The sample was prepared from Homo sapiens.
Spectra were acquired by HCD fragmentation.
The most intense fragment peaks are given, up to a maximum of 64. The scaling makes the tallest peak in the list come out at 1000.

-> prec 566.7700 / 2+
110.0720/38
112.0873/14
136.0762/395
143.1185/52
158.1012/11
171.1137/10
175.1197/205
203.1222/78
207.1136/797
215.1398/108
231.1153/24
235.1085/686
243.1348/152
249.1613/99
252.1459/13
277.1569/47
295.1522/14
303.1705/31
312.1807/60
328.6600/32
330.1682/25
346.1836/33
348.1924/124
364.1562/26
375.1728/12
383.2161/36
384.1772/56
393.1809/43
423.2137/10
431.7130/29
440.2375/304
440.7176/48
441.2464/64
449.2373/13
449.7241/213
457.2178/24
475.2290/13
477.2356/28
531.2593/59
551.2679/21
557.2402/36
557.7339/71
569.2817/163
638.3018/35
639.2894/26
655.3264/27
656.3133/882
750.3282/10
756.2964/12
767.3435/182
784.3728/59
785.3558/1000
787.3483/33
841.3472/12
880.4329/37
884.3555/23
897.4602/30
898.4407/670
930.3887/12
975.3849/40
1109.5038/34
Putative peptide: AYIESQ(deam)GAHR
Confidence: good
Modifications: deamidation on Q6
Elemental formula: C48H73N15O17
Calculated mass: 1131.5309 Da
Intensity explained: 89%
Neutral mass: 1131.525 Da
Matched peaks:
110.0720 → imm H
112.0873 → imm R-17
136.0762 → imm Y
175.1197 → y1
207.1136 → a2
215.1398 → int(IE-28)
235.1085 → b2
243.1348 → int(IE)
249.1613 → int(YI-28)
277.1569 → int(YI)
295.1522 → y2-17
312.1807 → y2
328.6600 → y6^2+
330.1682 → int(IES)
348.1924 → b3
383.2161 → y3
384.1772 → y7-18^2+
393.1809 → y7^2+
423.2137 → y4-17
440.2375 → y4
440.7176 → y8-18^2+
449.2373 → a4
449.7241 → y8^2+
477.2356 → b4
531.2593 → y9^2+
569.2817 → y5
638.3018 → y6-18
639.2894 → y6-17
656.3133 → y6
750.3282 → b7
767.3435 → y7-18
785.3558 → y7
880.4329 → y8-18
898.4407 → y8